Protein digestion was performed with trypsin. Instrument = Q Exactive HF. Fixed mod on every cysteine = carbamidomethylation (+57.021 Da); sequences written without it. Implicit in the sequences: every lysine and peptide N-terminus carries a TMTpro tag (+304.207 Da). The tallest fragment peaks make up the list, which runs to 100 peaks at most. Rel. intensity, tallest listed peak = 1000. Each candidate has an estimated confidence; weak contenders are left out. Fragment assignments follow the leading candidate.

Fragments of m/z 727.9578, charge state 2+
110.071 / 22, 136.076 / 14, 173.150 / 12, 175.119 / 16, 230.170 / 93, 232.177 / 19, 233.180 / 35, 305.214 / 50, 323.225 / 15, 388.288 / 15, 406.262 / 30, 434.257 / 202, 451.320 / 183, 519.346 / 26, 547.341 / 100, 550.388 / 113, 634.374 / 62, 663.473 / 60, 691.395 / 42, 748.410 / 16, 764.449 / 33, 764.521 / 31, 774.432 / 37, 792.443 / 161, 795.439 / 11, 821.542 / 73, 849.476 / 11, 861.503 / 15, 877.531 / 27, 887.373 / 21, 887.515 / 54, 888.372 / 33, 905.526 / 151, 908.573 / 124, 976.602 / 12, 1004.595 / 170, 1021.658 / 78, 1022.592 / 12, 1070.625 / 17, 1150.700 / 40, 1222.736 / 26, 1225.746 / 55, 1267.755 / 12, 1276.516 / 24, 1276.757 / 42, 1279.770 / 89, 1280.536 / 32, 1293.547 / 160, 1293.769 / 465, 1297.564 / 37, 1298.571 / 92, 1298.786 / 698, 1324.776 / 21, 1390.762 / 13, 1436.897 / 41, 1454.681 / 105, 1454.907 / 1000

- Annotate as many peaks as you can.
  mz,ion
451.320,y1
550.388,y2
663.473,y3
764.521,y4
821.542,y5
908.573,y6
1021.658,y7
434.257,b1
547.341,b2
634.374,b3
691.395,b4
792.443,b5
905.526,b6
1004.595,b7
774.432,b5-H2O
887.515,b6-H2O
406.262,a1
519.346,a2
764.449,a5
877.531,a6
976.602,a7
1454.907,parent
305.214,cleaved tag

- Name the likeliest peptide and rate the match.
  - EISGTIVK | 0.99

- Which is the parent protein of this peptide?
  NACHT and WD repeat domain containing 2 (Nwd2, A0A0G2JZT1), residues 1284 to 1291.

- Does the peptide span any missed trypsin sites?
  Zero missed sites.